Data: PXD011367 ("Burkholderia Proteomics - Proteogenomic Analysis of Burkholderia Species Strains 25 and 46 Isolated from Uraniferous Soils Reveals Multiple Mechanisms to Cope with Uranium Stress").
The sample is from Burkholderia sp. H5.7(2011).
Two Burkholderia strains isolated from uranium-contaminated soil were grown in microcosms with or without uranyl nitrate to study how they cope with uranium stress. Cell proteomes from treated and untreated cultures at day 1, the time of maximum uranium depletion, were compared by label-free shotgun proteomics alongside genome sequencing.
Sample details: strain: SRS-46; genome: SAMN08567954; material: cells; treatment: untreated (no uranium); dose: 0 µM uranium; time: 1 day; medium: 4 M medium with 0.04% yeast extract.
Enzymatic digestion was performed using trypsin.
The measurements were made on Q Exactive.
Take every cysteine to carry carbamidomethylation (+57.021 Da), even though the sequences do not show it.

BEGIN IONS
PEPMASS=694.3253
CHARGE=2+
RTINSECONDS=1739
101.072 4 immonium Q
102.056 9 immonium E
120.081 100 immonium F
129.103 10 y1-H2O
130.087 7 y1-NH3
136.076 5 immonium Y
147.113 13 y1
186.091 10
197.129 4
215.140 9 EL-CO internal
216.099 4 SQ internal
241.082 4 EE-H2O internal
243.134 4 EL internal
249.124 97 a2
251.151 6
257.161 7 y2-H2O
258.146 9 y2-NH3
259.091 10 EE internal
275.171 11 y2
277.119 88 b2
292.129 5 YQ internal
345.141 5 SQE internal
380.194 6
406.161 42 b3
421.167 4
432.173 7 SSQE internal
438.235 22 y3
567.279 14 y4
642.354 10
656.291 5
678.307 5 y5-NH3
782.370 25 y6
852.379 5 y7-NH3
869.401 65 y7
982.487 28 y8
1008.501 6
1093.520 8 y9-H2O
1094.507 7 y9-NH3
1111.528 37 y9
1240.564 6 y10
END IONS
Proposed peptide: FEELSSQEYQK
Match confidence: 99%
PTMs: none; Formula: C61H90N14O23; Share of listed intensity explained: 93%; Measured neutral mass: 1386.636 Da; Residues the ladder does not order: S6-Q7